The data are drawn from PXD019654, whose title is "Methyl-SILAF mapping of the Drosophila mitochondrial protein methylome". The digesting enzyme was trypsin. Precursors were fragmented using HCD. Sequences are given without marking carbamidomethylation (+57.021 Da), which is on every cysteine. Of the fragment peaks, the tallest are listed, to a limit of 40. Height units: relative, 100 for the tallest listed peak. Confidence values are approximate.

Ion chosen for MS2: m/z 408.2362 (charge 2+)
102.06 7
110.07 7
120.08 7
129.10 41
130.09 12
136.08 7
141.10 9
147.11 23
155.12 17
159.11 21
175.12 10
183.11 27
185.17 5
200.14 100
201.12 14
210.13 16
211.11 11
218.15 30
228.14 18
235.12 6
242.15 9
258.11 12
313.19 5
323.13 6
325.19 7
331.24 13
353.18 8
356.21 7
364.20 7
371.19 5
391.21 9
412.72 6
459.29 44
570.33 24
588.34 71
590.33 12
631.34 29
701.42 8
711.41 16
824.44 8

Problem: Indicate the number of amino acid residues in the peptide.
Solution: 8 residues in total.

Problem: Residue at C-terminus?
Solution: Lysine, written K.

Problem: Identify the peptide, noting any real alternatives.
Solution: NLEGALAK (0.99)

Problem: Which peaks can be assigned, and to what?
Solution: {"y1": 147.11, "y2": 218.15, "y3": 331.24, "y5": 459.29, "y6": 588.34, "y7": 701.42, "b2": 228.14, "y1-H2O": 129.10, "y1-NH3": 130.09, "y2-NH3": 201.12, "y6-H2O": 570.33, "b2-H2O": 210.13, "b2-NH3": 211.11, "a2": 200.14, "internal-GAL": 242.15, "internal-EGA": 258.11, "internal-GALA": 313.19, "internal-LEGA": 371.19, "imm. E": 102.06}

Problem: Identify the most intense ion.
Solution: m/z 200.14 is a2: the first 2 residues (NL), charge 1+, minus CO.